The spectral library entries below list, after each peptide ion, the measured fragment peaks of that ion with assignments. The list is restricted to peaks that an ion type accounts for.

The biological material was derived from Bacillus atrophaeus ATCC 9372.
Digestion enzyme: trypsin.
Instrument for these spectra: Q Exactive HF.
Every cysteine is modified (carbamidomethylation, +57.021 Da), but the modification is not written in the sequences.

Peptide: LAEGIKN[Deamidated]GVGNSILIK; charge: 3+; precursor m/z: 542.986
129.102,999 [y1-H2O]  130.087,221 [y1-NH3]  147.112,401 [y1]  157.133,930 [a2]  185.128,679 [b2]  242.187,77 [y2-H2O]  258.109,118 [int(AEG)]  260.195,245 [y2]  272.124,66 [int(N[Deamidated]GV)]  300.155,134 [int(EGI)]
315.168,68 [int(NSI)]  343.197,69 [a4]  371.192,140 [b4]  373.280,276 [y3]  400.218,110 [int(KN[Deamidated]GV)]  428.251,91 [int(EGIK)]  486.366,84 [y4]  571.292,74 [b12 2+]  572.339,251 [y11 2+]  573.395,147 [y5]
657.393,122 [y13 2+]  687.439,100 [y6]  712.909,175 [y14-H2O 2+]  713.411,192 [y14-H2O 2+ 13C]  721.912,370 [y14 2+]  744.464,573 [y7]  748.919,80 [y15-NH3 2+]  757.430,380 [y15 2+]  883.478,91 [b9]  900.552,255 [y9]
1015.575,455 [y10]
Reliability: 0.99

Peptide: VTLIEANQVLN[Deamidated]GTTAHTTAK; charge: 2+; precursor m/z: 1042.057
296.196,579 [b3-H2O]  314.206,187 [b3]  420.245,219 [y4]  427.291,174 [b4]  557.301,199 [y5]  628.338,161 [y6]  869.469,317 [b8]  887.458,689 [y9]  1002.484,999 [y10]  1115.567,908 [y11]
1214.633,403 [y12]
Reliability: 0.99